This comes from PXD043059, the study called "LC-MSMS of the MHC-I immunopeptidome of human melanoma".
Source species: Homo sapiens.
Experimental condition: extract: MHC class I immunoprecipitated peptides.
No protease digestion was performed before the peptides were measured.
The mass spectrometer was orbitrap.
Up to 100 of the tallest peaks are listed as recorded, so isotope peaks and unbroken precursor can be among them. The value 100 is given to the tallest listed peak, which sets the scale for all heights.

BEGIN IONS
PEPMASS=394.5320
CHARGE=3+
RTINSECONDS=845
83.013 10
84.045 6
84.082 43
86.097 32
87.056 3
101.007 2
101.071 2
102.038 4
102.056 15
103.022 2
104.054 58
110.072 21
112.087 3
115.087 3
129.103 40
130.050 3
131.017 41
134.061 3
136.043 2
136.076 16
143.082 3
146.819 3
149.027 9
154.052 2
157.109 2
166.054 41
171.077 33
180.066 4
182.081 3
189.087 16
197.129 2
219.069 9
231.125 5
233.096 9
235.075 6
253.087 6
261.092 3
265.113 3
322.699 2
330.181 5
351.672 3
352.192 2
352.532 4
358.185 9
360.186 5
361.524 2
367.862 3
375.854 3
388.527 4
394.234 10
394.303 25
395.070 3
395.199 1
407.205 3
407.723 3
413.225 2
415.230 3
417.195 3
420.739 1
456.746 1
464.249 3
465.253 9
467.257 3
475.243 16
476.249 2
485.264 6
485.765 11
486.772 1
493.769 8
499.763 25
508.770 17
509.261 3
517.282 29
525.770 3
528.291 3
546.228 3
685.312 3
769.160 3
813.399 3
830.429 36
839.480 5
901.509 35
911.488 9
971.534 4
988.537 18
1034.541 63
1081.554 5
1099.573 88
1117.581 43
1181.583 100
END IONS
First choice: MERERKVSM[+15.9949]
Confidence: 99%
Elemental formula: C46H84N16O16S2 | Calculated mass: 1180.5693 Da | Error: +4.1 ppm | Intensity explained: 38% | Bond coverage: 8 of 8 | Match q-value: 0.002 | Species: Homo sapiens
Peak labels:
imm E-H2O	84.045
imm K-NH3	84.082
imm E	102.056
imm M	104.054
imm R-NH3	112.087
y1	166.054
y2-CH4SO	189.087
a2	233.096
y2-H2O	235.075
y2	253.087
b2	261.092
b5++	351.672
p-H2O+++	388.527
b6-NH3++	407.205
b3	417.195
b7-NH3++	456.746
b7++	465.253
b8-H2O++	499.763
b8++	508.770
y8++	525.770
b4	546.228
b5-NH3	685.312
b6-NH3	813.399
b6	830.429
b7-H2O	911.488
p	1181.583